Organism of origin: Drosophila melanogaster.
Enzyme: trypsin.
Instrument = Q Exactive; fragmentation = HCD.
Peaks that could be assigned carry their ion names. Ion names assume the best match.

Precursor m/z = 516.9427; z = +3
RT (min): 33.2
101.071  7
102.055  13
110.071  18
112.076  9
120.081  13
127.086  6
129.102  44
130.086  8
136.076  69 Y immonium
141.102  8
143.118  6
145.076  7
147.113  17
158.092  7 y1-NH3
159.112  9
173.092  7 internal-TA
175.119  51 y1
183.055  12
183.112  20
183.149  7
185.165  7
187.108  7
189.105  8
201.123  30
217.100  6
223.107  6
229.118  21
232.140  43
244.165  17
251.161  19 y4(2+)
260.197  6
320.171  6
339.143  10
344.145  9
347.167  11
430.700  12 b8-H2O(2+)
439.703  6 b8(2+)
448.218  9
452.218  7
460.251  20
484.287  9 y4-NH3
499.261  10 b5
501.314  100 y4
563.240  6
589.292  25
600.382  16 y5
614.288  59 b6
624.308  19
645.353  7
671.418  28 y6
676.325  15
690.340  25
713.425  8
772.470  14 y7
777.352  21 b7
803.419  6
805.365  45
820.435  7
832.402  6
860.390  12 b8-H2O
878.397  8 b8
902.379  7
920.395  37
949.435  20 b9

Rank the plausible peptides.
RGAVDDYTAVPTKR (confidence 99%)

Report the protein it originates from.
RE24907p (Saf-B, Q8IGV1), residues 758 to 771.

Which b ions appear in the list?
b5, b6, b7, b8 and b9.

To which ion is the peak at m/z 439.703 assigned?
m/z: 439.703 | Ion: b8(2+) | Description: the first 8 residues (RGAVDDYT), charge 2+